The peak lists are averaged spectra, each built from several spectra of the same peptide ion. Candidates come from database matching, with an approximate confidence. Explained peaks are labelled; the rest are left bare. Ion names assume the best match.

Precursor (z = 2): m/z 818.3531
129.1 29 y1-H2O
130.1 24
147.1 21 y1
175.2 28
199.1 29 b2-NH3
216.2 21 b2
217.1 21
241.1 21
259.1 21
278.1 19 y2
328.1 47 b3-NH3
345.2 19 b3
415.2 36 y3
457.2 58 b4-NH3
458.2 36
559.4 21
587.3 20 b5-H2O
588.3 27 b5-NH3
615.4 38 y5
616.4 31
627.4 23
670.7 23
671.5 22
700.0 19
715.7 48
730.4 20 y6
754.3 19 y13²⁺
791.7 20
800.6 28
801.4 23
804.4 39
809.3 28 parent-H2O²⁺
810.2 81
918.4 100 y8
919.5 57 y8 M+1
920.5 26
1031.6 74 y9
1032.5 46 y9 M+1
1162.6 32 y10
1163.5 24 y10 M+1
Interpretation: QSEEMLTSDAEHMK
Reliability: near certain
Other contenders: none close
Formula: C65H106N18O27S2
Calculated monoisotopic mass: 1634.6916 Da
Residues whose order the peaks leave open: T7-S8, A10-E11

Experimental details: Species: Zea mays. The peptide ions were fragmented by HCD. Fragment masses are of low resolution, good to about 0.5 m/z.